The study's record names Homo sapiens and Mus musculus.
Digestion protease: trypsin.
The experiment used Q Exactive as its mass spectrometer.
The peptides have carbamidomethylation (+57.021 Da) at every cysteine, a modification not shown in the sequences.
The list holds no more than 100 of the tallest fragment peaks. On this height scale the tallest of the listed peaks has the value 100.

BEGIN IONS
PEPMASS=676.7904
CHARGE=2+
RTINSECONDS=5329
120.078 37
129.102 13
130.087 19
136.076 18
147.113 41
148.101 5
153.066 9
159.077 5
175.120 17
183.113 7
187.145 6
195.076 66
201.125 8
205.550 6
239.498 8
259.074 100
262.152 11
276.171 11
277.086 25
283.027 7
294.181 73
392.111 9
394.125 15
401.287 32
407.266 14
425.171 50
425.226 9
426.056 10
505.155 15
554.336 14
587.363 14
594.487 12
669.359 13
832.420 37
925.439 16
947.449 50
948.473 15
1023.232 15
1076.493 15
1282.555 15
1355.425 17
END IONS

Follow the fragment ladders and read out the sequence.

The neutral mass calculated from the precursor m/z 676.7904 and charge 2+ is 1351.566 Da.

y series, C-terminal end first, starting from the mass of water plus a proton (19.018):
y1 147.113: +128.095 = K
y2 294.181: +147.068 = F
y3 407.266: +113.085 = L/I
y4 554.336: +147.070 = F
y5 669.359: +115.023 = D
y6 832.420: +163.061 = Y
y7 947.449: +115.029 = D
y8 1076.493: +129.044 = E
From the last y ion up to MH+: 276.08 = tentatively E + M(+15.99), order unknown

Result: [gap 276.08]EDYDFLFK, incomplete where a mass is shown. Each L may be isoleucine.

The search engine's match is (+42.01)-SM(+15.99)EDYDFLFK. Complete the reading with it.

The gap of 276.08 is (+42.01)-SM(+15.99), calculated 276.078.
Whole peptide: calculated 1351.564 Da, measured 1351.566.

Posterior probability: 99%
Labelled peaks:
- b2-18, 259.074
- y2, 294.181
- y7, 947.449
- y1, 147.113
- y6, 832.420
- F immonium, 120.078
- b2, 277.086
- y1-17, 130.087
- Y immonium, 136.076
- y8, 1076.493
- int. DYD, 394.125
- y3, 407.266
- y4, 554.336
- y1-18, 129.102
- y5, 669.359
- y2-18, 276.171
- int. M(+15.99)ED, 392.111